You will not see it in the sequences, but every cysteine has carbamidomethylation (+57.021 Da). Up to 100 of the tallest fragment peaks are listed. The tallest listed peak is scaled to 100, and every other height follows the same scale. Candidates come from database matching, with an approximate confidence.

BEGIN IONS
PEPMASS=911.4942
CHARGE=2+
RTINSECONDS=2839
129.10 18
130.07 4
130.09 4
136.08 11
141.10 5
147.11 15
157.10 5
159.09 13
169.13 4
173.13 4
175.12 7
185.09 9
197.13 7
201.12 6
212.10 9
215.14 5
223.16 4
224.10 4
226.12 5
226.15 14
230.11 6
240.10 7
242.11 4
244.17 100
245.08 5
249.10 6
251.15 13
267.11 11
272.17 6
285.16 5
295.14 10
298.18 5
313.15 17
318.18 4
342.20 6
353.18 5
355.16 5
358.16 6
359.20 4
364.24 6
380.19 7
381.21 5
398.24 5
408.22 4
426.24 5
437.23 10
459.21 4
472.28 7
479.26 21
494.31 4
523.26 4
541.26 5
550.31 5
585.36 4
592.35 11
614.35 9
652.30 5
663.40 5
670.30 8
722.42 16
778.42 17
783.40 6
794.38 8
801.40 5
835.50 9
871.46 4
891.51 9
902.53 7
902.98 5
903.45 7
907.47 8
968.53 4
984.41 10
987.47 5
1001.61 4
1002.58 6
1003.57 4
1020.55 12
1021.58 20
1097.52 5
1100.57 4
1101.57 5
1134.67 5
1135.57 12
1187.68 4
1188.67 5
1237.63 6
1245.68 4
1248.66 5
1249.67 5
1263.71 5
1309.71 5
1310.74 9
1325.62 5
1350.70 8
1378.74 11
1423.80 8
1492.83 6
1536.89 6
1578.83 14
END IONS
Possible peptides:
  AGTTLDEIWLHILDPK (prob. 99%)
PTMs: none; Monoisotopic mass: 1820.9672 Da; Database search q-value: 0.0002; Observed mass: 1820.974 Da
Ions assigned:
* 244.17 = y2
* 479.26 = HILD internal
* 1021.58 = y8
* 129.10 = y1-H2O
* 313.15 = b4-H2O
* 722.42 = y6
* 147.11 = y1
* 226.15 = y2-H2O
* 1578.83 = b14
* 159.09 = immonium W
* 1378.74 = y11
* 437.23 = WLH internal
* 835.50 = y7
* 212.10 = b3-H2O
* 1350.70 = b12
* 670.30 = b7-H2O
* 472.28 = y4
* 1237.63 = b11
* 342.20 = ILD internal
* 230.11 = b3
* 364.24 = LHI internal
* 358.16 = LDE internal
* 783.40 = b8-H2O
* 1134.67 = y9
* 1263.71 = y10
* 987.47 = b9
* 426.24 = b5-H2O
* 541.26 = b6-H2O
* 1101.57 = b10 13C
* 801.40 = b8
* 550.31 = IWLH internal
* 902.98 = p-NH3^2
* 130.09 = y1-NH3
* 459.21 = TLDE internal
* 1003.57 = y8-H2O
* 359.20 = y3
* 1245.68 = y10-H2O
* 585.36 = y5
* 1100.57 = b10

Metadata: Organism(s): Sus scrofa domesticus. Sample details: material: decellularized heart extracellular matrix hydrogel. Proteins were subjected to digestion with trypsin. Recorded with HCD fragmentation (instrument: Q Exactive HF).